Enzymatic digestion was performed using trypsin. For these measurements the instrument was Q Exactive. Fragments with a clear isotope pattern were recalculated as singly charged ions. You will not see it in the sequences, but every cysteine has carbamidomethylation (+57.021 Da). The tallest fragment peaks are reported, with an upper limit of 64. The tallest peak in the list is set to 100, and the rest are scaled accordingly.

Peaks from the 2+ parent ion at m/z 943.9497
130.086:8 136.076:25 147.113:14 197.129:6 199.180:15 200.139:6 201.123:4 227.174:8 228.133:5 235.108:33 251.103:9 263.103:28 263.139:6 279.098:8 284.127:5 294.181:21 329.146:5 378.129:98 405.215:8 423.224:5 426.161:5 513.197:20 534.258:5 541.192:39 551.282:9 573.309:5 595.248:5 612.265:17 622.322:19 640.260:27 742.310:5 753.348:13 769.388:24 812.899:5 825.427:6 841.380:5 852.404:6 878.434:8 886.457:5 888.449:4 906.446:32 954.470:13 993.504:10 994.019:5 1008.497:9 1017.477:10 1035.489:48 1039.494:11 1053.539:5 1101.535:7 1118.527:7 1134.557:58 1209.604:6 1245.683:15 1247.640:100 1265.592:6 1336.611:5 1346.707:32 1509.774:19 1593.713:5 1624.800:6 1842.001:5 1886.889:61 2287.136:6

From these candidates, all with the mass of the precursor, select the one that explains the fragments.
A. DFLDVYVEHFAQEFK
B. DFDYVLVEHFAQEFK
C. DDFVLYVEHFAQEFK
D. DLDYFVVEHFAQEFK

DFDYVLVEHFAQEFK, listed as B. The matched b and y ions number 18 for A, 23 for B, 17 for C and 15 for D.

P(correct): 99%
Assignments: 1247.640 [y10]; 378.129 [b3]; 1886.889 [precursor]; 1134.557 [y9]; 1035.489 [y8]; 541.192 [b4]; 235.108 [a2]; 906.446 [y7]; 1346.707 [y11]; 263.103 [b2]; 640.260 [b5]; 136.076 [Imm-Y]; 769.388 [y6]; 294.181 [y2]; 513.197 [a4]; 1509.774 [y12]; 622.322 [y5]; 612.265 [a5]; 147.113 [y1]; 753.348 [b6]; 1017.477 [y8-H2O]; 551.282 [y4]; 251.103 [DY-CO internal]; 130.086 [y1-NH3]; 279.098 [DY internal]; 405.215 [y3-H2O]; 1265.592 [b10]; 1624.800 [y13]; 263.139 [YV internal]; 852.404 [b7]; 423.224 [y3]; 1336.611 [b11]; 1593.713 [b13]; 329.146 [AQE internal]; 812.899 [y13++]; 534.258 [y4-NH3]